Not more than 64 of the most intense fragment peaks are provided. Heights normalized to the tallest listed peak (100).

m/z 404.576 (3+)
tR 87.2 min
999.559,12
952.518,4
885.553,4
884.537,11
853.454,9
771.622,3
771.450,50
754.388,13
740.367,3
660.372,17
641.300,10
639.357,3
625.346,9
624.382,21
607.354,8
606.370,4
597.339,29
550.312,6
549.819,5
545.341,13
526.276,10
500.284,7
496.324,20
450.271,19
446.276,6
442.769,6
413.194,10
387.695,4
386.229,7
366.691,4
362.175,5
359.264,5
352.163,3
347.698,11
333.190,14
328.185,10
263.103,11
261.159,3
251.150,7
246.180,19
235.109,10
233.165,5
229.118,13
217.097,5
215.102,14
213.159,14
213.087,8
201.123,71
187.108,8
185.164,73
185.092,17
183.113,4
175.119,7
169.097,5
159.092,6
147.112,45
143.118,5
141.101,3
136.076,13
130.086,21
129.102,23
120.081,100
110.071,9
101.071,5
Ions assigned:
101.071 imm. Q
110.071 imm. H
120.081 imm. F
129.102 y1-H2O
130.086 y1-NH3
147.112 y1
185.164 a2
187.108 int. VD-CO
201.123 int. DL-CO
213.159 b2
215.102 int. VD
229.118 int. DL
233.165 int. LF-CO
246.180 y2
251.150 int. HI
261.159 int. LF
328.185 b3
359.264 y3
386.229 y6++
413.194 int. FQH
442.769 y7++
496.324 y4
500.284 y8++
526.276 int. LFQH
549.819 y9++
607.354 y5-NH3
624.382 y5
771.450 y6
853.454 b7
884.537 y7
999.559 y8
Candidate peptides:
1) IVDLFQHIVK [0.99]
Calculated monoisotopic mass: 1210.7074 Da
Matched intensity: 69%
Cleavages seen: 9 of 9
Order not shown by the fragments: none

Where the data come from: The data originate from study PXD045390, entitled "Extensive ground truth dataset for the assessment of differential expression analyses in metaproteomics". Digestion enzyme: trypsin. MS/MS on Orbitrap Exploris 480, fragmentation by HCD.